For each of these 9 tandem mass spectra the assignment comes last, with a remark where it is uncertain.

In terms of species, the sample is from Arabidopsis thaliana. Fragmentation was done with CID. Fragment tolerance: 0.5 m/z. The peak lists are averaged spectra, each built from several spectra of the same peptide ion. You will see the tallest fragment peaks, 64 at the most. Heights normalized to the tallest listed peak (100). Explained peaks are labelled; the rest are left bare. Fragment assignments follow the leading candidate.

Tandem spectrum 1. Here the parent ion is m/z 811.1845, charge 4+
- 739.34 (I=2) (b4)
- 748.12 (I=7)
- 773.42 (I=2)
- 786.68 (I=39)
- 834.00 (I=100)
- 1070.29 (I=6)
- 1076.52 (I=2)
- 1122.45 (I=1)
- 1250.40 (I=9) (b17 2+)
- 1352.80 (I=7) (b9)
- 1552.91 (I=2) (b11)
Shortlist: {"(itraq8)-TLGYELEEIAEQEK(itraq8)DAALGNGGLGR": 0.60, "something unlisted": 0.40}

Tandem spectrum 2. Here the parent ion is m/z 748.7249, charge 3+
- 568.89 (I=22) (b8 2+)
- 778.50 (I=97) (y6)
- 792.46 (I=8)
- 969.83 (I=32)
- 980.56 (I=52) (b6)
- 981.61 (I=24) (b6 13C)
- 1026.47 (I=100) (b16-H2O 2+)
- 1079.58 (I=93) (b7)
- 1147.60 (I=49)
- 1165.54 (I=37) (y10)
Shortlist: {"(itraq8)-EGNFDLVGN(deam)NTPVFFIR": 0.30, "(itraq8)-EGNFDLVGNN(deam)TPVFFIR": 0.25, "something unlisted": 0.45}

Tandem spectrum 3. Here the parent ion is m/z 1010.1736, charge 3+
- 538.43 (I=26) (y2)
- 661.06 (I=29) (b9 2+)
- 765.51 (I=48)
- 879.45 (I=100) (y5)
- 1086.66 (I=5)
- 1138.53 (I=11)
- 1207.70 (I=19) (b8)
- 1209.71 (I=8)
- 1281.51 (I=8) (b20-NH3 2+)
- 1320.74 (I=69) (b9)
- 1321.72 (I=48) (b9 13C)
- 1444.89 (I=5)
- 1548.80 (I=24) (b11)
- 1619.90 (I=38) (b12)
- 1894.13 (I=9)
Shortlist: {"(itraq8)-LC(cam)DQISDAILDAC(cam)LEQDPESK(itraq8)": 0.90}
Molecular formula: C113[13C]14H210N32[15N]2O46S2 | Theoretical neutral mass: 3027.4990 Da | Order not shown by the fragments: L1-A8, L10-D11, C13-Q16, D17-E19, S20-K21

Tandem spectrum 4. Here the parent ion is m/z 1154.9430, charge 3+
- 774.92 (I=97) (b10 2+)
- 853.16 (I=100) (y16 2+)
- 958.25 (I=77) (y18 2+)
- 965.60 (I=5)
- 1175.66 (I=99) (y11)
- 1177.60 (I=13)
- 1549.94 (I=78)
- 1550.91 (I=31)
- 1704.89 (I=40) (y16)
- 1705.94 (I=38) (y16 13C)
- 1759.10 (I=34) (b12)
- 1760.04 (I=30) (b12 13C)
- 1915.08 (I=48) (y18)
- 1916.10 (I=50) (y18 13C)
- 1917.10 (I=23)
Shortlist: {"(itraq8)-QLRPYMENIVPLPGIFDPDFIAANQGSR": 0.60, "something unlisted": 0.40}

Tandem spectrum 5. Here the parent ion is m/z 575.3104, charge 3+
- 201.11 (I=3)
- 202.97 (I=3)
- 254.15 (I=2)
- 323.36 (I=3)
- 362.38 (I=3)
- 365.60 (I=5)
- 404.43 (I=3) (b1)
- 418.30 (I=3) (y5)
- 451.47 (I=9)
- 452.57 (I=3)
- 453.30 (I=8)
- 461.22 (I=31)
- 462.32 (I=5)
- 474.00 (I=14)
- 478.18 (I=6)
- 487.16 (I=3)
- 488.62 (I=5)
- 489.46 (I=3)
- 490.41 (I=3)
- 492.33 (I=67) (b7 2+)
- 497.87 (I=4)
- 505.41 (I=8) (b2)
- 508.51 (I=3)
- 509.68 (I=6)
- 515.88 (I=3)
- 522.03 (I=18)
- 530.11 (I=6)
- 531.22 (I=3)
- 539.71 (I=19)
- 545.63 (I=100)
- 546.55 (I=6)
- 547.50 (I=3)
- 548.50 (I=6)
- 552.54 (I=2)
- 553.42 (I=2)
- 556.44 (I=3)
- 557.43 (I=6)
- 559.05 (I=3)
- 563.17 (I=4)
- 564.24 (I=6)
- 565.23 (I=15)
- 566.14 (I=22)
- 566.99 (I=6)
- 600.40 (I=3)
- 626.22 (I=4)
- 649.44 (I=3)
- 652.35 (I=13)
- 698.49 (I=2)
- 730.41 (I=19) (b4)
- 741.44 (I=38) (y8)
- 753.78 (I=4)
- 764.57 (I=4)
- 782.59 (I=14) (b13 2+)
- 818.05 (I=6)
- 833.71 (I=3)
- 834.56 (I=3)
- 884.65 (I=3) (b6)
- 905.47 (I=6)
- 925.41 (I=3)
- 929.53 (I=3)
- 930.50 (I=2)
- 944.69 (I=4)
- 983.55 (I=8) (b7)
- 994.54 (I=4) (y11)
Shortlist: {"(itraq8)-VTPQPGVPPEEAGAA": 0.90}
Molecular formula: C69[13C]7H122N19[15N]O25 | Theoretical neutral mass: 1722.9095 Da | Protein match: Ribulose bisphosphate carboxylase large chain (rbcL, O03042) | Order not shown by the fragments: P3-Q4, P5-G6, P8-E10, E11-G13

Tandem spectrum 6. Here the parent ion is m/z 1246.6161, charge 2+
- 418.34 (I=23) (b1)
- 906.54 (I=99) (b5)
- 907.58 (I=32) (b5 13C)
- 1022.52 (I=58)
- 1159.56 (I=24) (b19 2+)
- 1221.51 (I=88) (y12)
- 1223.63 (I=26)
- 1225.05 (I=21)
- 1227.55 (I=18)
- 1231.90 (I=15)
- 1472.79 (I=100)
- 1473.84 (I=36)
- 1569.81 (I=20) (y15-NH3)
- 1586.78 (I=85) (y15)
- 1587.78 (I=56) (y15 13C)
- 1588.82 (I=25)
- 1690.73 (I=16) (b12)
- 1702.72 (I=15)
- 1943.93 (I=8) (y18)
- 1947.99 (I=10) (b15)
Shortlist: {"(itraq8)-IMEIDDHIGC(cam)AMSGLIADAR": 0.90}
Molecular formula: C97[13C]7H174N29[15N]O34S3 | Theoretical neutral mass: 2491.2176 Da | Order not shown by the fragments: E3-D5, D6-I8, G9-M12, S13-L15, I16-A19

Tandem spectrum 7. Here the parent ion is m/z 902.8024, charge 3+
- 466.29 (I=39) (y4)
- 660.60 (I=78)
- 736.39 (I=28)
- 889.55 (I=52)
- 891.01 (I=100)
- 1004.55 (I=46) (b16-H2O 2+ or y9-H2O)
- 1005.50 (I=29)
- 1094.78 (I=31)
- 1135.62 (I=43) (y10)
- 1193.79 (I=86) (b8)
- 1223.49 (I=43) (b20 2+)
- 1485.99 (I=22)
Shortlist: {"(itraq8)-LFETALLTSGFSLDEPNTFGSR": 0.60, "something unlisted": 0.40}

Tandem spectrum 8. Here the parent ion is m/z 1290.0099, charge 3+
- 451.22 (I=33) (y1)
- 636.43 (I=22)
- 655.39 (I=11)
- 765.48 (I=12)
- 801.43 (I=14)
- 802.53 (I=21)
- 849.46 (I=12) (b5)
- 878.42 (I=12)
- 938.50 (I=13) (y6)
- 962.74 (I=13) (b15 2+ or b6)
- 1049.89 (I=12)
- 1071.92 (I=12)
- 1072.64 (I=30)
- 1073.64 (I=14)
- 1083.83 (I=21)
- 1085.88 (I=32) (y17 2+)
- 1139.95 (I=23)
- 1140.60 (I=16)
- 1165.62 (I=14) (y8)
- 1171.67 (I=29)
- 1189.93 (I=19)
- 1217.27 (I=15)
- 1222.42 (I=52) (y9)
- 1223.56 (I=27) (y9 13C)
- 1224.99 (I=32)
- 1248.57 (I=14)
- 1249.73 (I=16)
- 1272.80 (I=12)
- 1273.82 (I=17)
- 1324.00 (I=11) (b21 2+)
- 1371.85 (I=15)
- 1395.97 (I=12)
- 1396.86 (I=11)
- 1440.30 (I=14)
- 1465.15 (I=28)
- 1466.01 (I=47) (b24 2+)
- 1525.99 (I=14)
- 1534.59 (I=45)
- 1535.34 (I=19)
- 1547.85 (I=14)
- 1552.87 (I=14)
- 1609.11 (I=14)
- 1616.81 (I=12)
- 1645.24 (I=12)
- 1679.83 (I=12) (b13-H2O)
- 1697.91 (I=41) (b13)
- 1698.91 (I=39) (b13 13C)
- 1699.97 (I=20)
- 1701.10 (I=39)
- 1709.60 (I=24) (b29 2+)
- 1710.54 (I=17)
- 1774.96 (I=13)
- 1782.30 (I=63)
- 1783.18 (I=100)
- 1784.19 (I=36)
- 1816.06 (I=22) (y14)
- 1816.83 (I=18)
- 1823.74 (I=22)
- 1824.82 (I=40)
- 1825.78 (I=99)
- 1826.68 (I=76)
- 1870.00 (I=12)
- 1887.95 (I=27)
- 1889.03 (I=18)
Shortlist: {"(itraq8)-GFNLILSGEFDSLPEQ(deam)AFYLVGNIDEATAK(itraq8)": 0.85, "something unlisted": 0.15}
Molecular formula: C163[13C]14H271N39[15N]2O55 | Theoretical neutral mass: 3867.0080 Da | Protein match: ATP synthase subunit beta, chloroplastic (atpB, P19366) | Order not shown by the fragments: G1-I5, L6-L13, P14-Q16, A17-V21, N23-I24, D25-A29

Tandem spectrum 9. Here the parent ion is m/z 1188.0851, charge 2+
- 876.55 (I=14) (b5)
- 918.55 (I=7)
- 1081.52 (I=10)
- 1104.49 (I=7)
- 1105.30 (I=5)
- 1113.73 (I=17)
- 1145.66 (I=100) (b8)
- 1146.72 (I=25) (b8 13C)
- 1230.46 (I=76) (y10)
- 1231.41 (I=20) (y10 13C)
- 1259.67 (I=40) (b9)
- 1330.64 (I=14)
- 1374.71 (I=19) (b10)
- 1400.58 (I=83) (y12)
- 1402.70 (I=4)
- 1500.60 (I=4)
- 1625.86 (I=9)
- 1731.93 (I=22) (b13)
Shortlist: {"(itraq8)-DDVELVAVNDPFITTEYM": 0.90}
Molecular formula: C99[13C]7H163N22[15N]O36S | Theoretical neutral mass: 2374.1557 Da | Order not shown by the fragments: D1-L5, A7-V8, P11-I13, T14-M18